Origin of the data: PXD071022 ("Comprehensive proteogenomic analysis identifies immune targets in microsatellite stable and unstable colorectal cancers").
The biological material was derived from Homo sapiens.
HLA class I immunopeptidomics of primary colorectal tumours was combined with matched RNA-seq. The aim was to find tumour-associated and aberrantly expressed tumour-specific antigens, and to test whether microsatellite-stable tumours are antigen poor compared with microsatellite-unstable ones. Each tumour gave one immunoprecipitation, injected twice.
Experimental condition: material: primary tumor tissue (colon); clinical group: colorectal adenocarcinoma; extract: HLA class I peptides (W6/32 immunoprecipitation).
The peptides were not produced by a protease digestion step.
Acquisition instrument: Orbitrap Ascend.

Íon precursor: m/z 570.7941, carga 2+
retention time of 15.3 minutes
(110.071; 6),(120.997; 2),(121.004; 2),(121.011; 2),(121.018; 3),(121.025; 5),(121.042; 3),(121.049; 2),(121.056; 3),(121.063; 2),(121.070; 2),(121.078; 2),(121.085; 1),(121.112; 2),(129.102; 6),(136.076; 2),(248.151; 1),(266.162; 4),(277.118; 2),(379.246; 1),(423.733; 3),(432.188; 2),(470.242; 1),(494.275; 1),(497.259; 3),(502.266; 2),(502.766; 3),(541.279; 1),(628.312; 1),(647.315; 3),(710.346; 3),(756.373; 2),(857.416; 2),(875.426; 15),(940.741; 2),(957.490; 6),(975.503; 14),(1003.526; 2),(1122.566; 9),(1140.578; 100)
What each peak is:
* 432.188 = y3 +HEF
* 647.315 = y5 +KS
* 875.426 = y7 +ID
* 1003.526 = y8 +K
* 502.266 = y8^2
* 266.162 = b2 +HK
* 379.246 = b3 +I
* 494.275 = b4 +D
* 423.733 = b7^2 +KSH
* 975.503 = b8 +E
* 277.118 = y2-H2O
* 857.416 = y7-H2O
* 248.151 = b2-H2O
* 957.490 = b8-H2O
* 1140.578 = precursor
* 110.071 = imm. H
Matches:
  HKIDKSHEF, probability 0.99
Modified residues: none
Elemental formula: C51H77N15O15
Error: +1.1 ppm
Backbone bonds with an ion: 7 of 8
Source protein: BRISC and BRCA1-A complex member 1 (BABAM1, Q9NWV8)
Protein positions: 136-144
Precursor neutral mass: 1139.574 Da